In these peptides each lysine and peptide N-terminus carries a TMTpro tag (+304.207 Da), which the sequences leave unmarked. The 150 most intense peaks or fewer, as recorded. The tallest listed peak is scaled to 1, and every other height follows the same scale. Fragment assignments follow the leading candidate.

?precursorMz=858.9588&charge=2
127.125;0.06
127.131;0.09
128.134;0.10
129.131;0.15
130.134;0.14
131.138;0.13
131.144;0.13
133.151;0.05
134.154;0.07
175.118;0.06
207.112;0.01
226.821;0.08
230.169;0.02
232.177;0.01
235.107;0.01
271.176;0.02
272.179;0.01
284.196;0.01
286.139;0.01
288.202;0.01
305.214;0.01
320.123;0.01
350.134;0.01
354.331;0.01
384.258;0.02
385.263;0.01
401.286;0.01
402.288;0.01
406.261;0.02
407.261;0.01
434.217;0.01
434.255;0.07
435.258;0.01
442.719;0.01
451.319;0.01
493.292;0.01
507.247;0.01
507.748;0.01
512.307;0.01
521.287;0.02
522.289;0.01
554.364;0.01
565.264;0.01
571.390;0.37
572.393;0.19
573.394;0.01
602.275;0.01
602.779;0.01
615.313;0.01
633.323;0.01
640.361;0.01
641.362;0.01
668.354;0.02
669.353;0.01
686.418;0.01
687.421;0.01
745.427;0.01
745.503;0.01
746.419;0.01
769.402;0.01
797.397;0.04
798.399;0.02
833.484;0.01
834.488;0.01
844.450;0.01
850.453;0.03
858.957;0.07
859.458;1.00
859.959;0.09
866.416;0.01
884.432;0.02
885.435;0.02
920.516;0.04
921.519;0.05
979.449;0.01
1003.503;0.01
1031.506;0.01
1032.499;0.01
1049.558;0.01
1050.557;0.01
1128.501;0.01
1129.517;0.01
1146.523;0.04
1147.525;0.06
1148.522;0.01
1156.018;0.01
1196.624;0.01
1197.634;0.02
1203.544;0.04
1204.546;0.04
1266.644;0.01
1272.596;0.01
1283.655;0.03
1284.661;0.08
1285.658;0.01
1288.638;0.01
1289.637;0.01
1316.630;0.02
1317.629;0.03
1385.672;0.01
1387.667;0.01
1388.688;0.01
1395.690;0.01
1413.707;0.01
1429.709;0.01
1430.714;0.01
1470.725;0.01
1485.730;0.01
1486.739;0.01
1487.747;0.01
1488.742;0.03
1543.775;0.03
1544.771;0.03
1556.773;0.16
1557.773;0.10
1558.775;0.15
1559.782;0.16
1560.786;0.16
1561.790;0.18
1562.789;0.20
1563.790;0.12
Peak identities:
y1+: 175.118
y2+: 288.202
y3+: 401.286
y5+: 571.390
y6+: 686.418
y7+: 833.484
y8+: 920.516
y9+: 1049.558
y10+: 1196.624
y11+: 1283.655
b1+: 434.255
b2+: 521.287
b3+: 668.354
b4+: 797.397
b5+: 884.432
b7+: 1146.523
b8+: 1203.544
b9+: 1316.630
b10+: 1429.709
y2-NH3+: 271.176
y3-NH3+: 384.258
y5-NH3+: 554.364
y11-H2O++: 633.323
b5-H2O+: 866.416
a1+: 406.261
a2+: 493.292
a3+: 640.361
a4+: 769.402
a9+: 1288.638
prec++: 858.957
internal SF-CO: 207.112
internal SF: 235.107
internal GLL: 284.196
internal DGL: 286.139
internal FDG: 320.123
internal SFD: 350.134
whole tag: 305.214
reporter ion: 127.125
reporter ion: 127.131
reporter ion: 128.134
reporter ion: 129.131
reporter ion: 130.134
reporter ion: 131.138
reporter ion: 131.144
reporter ion: 133.151
reporter ion: 134.154
y2-NH3+ isotope: 272.179
y3-NH3+ isotope: 385.263
y3+ isotope: 402.288
a1+ isotope: 407.261
b1+ isotope: 435.258
b2+ isotope: 522.289
y5+ isotope: 572.393
y5+ 2nd isotope: 573.394
a3+ isotope: 641.362
b3+ isotope: 669.353
y6+ isotope: 687.421
b4+ isotope: 798.399
y7+ isotope: 834.488
b5+ isotope: 885.435
y9+ isotope: 1050.557
b8+ isotope: 1204.546
Rank 1: ESFESFDGLLLR (99%)
Mods: only the fixed ones
Calculated mass: 1715.9055 Da
Error: -1.4 ppm
Matched intensity: 43%
Bond coverage: 11 of 11
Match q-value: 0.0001
Protein match: NADH dehydrogenase I chain G (nuoG, Q6MIR8)
Protein's organism: Bdellovibrio bacteriovorus
Observed mass: 1715.903 Da
Residues whose order the peaks leave open: none

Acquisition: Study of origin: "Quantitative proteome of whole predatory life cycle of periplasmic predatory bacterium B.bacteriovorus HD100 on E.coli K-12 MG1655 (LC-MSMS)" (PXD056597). The specimen is from Bdellovibrio bacteriovorus HD100. Conditions of this sample: strain: HD100 and K-12 MG1655; material: cell pellet; genotype: wild type; medium: Ca/HEPES buffer. The digestion used trypsin. Spectra were acquired on Orbitrap Fusion Lumos.